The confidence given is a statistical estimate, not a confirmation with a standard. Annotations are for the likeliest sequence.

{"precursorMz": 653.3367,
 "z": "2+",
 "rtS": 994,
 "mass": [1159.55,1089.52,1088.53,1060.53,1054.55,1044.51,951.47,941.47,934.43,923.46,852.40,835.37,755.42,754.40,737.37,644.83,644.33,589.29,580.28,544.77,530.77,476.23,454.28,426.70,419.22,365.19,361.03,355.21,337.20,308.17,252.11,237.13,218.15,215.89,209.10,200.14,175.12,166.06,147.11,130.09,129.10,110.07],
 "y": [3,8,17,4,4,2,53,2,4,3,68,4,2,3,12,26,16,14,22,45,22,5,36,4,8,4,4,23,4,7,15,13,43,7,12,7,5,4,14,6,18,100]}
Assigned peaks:
147.11 → y1 +K
218.15 → y2 +A
355.21 → y3 +H
454.28 → y4 +V
252.11 → b2 +NH
365.19 → b3 +I
737.37 → b6 +RTD
852.40 → b7 +D
426.70 → b7(2+)
951.47 → b8 +V
476.23 → b8(2+)
1088.53 → b9 +H
544.77 → b9(2+)
580.28 → b10(2+) +A
129.10 → y1-H2O
130.09 → y1-NH3
200.14 → y2-H2O
835.37 → b7-NH3
337.20 → a3
1060.53 → a9
644.33 → parent-H2O(2+)
644.83 → parent-NH3(2+)
209.10 → internal HA
237.13 → internal VH
308.17 → internal VHA
110.07 → imm H
Hits: {"NHIRTDDVHAK": "confident"}
PTMs: none
Calculated monoisotopic mass: 1304.6585 Da
Precursor error: +0.2 ppm
Bond coverage: 7 of 10
Protein: ATP-dependent RNA helicase DDX1 (Ddx1, Q91VR5)
Protein's organism: Mus musculus
Residues the ladder does not order: N1-H2, R4-D6

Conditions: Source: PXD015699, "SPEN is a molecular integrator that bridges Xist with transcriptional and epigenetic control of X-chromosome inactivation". The sample analysed here came from Mus musculus. The study asks how the Xist-binding protein SPEN mediates gene silencing during X-chromosome loss of activity in mouse embryos and embryonic stem cells. Proteomics after GFP-trap pull-down from nuclear extracts was used to identify protein partners of SPEN's SPOC domain. Recorded for this sample: material: nuclear extract; extract: GFP-trap immunoprecipitate. Digestion of the proteins employed trypsin. The measurements used Q Exactive HF-X as the mass spectrometer and HCD for fragmentation.